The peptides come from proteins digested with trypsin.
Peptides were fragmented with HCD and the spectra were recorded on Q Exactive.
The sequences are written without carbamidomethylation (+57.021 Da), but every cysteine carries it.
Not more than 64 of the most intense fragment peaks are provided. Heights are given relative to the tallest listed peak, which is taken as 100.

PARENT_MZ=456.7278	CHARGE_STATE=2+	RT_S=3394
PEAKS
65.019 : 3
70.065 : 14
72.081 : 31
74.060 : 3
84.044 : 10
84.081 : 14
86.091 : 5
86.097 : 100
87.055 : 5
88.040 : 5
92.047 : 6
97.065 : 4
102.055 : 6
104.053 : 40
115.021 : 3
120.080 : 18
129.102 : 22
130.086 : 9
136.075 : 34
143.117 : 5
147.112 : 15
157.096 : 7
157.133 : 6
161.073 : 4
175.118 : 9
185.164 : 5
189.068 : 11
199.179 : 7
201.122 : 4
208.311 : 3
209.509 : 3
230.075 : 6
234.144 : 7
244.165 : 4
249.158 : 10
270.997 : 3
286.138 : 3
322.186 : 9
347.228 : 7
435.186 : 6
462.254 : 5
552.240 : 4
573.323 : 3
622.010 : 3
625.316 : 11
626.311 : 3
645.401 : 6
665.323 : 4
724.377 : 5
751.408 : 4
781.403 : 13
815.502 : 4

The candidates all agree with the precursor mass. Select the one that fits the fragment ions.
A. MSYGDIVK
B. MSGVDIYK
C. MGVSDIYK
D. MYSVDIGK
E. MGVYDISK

Option E: MGVYDISK. Tally of matched b and y ions: 2 for A, 2 for B, 5 for C, 2 for D and 8 for E.

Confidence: high
Peak labels: 72.081 (imm(V)), 84.081 (imm(K-NH3)), 86.097 (imm(L/I)), 88.040 (imm(D)), 104.053 (imm(M)), 129.102 (y1-H2O), 130.086 (y1-NH3), 136.075 (imm(Y)), 147.112 (y1), 157.096 (int GV), 161.073 (a2), 189.068 (b2), 201.122 (int IS), 234.144 (y2), 347.228 (y3), 435.186 (int GVYD), 462.254 (y4), 625.316 (y5), 724.377 (y6), 781.403 (y7)